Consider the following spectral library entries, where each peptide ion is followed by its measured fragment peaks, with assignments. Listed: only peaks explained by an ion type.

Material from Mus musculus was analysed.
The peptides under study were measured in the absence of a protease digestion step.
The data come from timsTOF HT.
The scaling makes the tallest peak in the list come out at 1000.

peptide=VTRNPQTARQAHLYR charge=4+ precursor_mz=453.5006
    284.66 <97> <b5 2+>
    338.18 <90> <y2>
    443.27 <195> <a4>
    447.58 <100> <y11 3+>
    447.91 <152> <y11 3+ isotope>
    449.00 <102> <precursor-H2O 4+>
    451.26 <625> <y3>
    471.27 <480> <b4>
    507.79 <133> <y8 2+>
    512.78 <124> <b9 2+>
    537.63 <109> <y13 3+>
    549.79 <88> <y9-NH3 2+>
    558.31 <938> <y9 2+>
    568.32 <153> <b5>
    571.30 <864> <y14 3+>
    571.64 <1000> <y14 3+ isotope>
    604.33 <81> <precursor 3+>
    612.34 <129> <b11 2+>
    622.33 <221> <y10 2+>
    659.37 <97> <y5>
    670.86 <143> <y11 2+>
Certainty: secure, 99%